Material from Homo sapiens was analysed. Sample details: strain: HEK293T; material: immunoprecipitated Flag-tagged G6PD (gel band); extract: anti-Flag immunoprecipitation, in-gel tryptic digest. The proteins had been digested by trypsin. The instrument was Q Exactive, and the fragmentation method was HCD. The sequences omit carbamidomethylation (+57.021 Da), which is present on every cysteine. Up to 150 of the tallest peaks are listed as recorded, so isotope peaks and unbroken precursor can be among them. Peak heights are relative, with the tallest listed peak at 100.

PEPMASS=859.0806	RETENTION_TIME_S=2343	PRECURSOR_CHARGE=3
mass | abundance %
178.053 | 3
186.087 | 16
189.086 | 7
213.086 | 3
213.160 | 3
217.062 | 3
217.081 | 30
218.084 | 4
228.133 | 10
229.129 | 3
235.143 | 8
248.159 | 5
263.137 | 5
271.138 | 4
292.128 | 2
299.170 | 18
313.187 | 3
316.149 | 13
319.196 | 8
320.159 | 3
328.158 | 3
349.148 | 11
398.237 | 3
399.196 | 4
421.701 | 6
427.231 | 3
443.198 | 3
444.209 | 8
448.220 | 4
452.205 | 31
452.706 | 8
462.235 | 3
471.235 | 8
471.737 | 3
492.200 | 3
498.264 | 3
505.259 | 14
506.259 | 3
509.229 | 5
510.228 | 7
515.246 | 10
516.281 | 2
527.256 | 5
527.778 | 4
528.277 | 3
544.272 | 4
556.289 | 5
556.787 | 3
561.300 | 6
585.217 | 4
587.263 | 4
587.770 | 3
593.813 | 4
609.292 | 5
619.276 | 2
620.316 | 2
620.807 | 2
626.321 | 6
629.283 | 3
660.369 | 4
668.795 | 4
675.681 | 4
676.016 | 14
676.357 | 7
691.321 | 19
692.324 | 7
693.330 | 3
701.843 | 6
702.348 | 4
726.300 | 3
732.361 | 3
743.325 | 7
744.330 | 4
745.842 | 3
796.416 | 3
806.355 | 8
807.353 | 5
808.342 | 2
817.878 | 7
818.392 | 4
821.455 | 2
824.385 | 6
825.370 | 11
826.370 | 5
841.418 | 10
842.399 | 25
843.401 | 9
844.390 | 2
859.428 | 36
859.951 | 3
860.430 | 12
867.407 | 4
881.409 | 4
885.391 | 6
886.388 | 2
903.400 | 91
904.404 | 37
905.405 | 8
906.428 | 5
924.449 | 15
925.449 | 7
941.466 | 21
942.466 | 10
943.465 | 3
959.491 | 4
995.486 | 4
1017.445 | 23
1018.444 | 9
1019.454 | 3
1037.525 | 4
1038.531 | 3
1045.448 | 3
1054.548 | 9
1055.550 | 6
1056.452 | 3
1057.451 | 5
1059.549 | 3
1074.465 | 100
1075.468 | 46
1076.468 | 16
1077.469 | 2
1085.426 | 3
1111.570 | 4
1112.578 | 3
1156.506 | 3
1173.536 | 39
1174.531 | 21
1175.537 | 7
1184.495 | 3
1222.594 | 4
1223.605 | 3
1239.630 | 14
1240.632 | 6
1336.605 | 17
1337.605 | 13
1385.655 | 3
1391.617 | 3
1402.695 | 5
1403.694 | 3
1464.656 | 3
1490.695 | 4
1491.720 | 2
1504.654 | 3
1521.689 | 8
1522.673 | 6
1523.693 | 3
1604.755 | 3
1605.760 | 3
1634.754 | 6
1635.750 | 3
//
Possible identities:
* SEVQANNVVLGQYVGNPDGEGEATK, 99%
Mods: none
Calculated mass: 2574.2198 Da
Explained intensity: 78%
Precursor neutral mass: 2574.220 Da
Order not shown by the fragments: S1-E2, G19-E20, G21-E22, T24-K25
Peak identities: 1074.465 is y11, 903.400 is y9, 1075.468 is y11 iso1, 1173.536 is y12, 904.404 is y9 iso1, 452.205 is y9^2, 217.081 is b2, 842.399 is b8, 1017.445 is y10, 1174.531 is y12 iso1, 941.466 is b9, 691.321 is y7, 299.170 is internal VQA, 1336.605 is y13, 186.087 is internal AN, 1076.468 is y11 iso2, 924.449 is b9-NH3, 1239.630 is b12, 505.259 is y5, 316.149 is b3, 1337.605 is y13 iso1, 825.370 is b8-NH3, 349.148 is internal GQY, 515.246 is b5, 942.466 is b9 iso1, 228.133 is internal VQ, 843.401 is b8 iso1, 1018.444 is y10 iso1, 1054.548 is b10, 444.209 is b4, 806.355 is y8, 905.405 is y9 iso2, 1521.689 is y15, 319.196 is y3, 235.143 is internal YV-CO, 452.706 is y9^2 iso1, 1175.537 is y12 iso2, 743.325 is b7, 817.878 is y16^2, 692.324 is y7 iso1, 189.086 is a2, 925.449 is b9-NH3 iso1, 1240.632 is b12 iso1, 1055.550 is b10 iso1, 824.385 is b8-H2O, 1634.754 is y16, 885.391 is y9-H2O, 263.137 is internal YV, 1402.695 is b13, 1057.451 is y11-NH3, 807.353 is y8 iso1, 248.159 is y2, 826.370 is b8-NH3 iso1, 509.229 is y10^2, 668.795 is y13^2, 1037.525 is b10-NH3, 744.330 is b7 iso1, 448.220 is internal GQYV, 399.196 is internal ANNV, 1111.570 is b11, 587.263 is y12^2, 1222.594 is b12-NH3, 271.138 is internal VGN, 218.084 is b2 iso1, 867.407 is y17^2, 943.465 is b9 iso2, 328.158 is internal NNV, 462.235 is internal LGQY, 629.283 is b6, 506.259 is y5 iso1, 1403.694 is b13 iso1, 726.300 is b7-NH3, 693.330 is y7 iso2, 213.160 is internal VL, 1223.605 is b12-NH3 iso1, 427.231 is internal NNVV, 1385.655 is b13-NH3, 1635.750 is y16 iso1, 213.086 is internal PD, 1156.506 is y12-NH3, 398.237 is internal VLGQ, 1038.531 is b10-NH3 iso1, 1112.578 is b11 iso1, 313.187 is internal NVV, 1504.654 is y15-NH3, 1019.454 is y10 iso2, 320.159 is internal YVG, 443.198 is y9-H2O^2, 1464.656 is y14, 1056.452 is y11-H2O, 1077.469 is y11 iso3, 886.388 is y9-H2O iso1, 292.128 is internal QY